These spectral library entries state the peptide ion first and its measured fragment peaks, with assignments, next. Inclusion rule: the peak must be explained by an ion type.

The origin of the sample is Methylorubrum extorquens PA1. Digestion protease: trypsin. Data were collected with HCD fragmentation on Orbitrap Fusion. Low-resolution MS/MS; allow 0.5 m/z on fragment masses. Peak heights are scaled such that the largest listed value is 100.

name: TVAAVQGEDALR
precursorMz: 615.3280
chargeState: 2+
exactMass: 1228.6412
mz_values: [1030.6,1029.8,959.6,958.7,888.7,887.7,789.4,788.5,772.7,771.5,660.4,603.6,515.5,474.5,457.3,435.5,359.4,343.3,325.3,315.2,272.2,255.3,254.1,201.2,175.1,173.0]
intensity_values: [13.4,53.4,13.6,23.6,13.0,24.5,17.1,71.6,10.3,25.2,85.0,13.3,8.5,14.6,6.7,6.7,18.6,68.6,15.1,5.8,70.9,6.6,6.3,86.4,20.7,100.0]
ion: ["y10 isotope","y10","y9 isotope","y9","y8 isotope","y8","y7 isotope","y7","y7-NH3 isotope","y7-NH3","y6","y5","y10++","y4","y4-NH3","y8-H2O++","y3","b4","b4-H2O","a4","b3","b3-NH3","b3-H2O","b2","y1","a2"]
ID confidence: 99%